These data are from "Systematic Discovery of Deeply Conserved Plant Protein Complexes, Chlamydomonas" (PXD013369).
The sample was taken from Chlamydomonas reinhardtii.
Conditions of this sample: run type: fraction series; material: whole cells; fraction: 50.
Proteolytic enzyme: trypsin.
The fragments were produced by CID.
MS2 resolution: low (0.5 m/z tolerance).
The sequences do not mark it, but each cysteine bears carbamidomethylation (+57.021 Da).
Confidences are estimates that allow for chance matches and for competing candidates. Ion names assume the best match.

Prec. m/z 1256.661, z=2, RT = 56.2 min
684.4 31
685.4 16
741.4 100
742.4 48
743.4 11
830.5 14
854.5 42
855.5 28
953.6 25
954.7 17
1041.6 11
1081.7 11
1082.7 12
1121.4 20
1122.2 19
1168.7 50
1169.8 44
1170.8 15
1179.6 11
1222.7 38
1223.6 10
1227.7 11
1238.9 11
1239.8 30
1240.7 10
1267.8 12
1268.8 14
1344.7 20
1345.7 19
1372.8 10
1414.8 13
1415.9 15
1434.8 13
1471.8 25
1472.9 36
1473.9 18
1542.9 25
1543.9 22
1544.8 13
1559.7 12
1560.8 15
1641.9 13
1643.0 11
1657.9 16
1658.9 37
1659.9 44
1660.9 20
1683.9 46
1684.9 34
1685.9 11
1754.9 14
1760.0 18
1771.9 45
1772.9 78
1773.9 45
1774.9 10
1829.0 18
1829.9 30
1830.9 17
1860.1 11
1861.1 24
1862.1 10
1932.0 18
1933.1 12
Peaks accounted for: 684.4 is y6 | 741.4 is y7 +G | 854.5 is y8 +I | 953.6 is y9 +V | 1081.7 is y10 +Q | 1168.7 is y11 +S | 1267.8 is y12 +V | 1414.8 is y13 +F | 1471.8 is y14 +G | 1542.9 is y15 +A | 1657.9 is y16 +D | 1860.1 is y18 +TT | 1121.4 is y23²⁺ | 1041.6 is b12 | 1344.7 is b15 +GFV | 1559.7 is b17 +SQ | 1658.9 is b18 +V | 1771.9 is b19 +I | 1829.0 is b20 +G | 1754.9 is b19-NH3 | 685.4 is y6 13C | 742.4 is y7 13C | 954.7 is y9 13C | 1169.8 is y11 13C | 1345.7 is b15 13C | 1543.9 is y15 13C | 1659.9 is b18 13C
Interpretation: AAEPAAAATTDAGFVSQVIGPVVDVR
Chance of being right: 99%
PTMs: none
Bond coverage: 13 of 25
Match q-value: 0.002
Protein: ATP synthase subunit beta, mitochondrial (ATP2, P38482)
Residues: 26-51
Order not shown by the fragments: A1-E3, P4-A8, P21-R26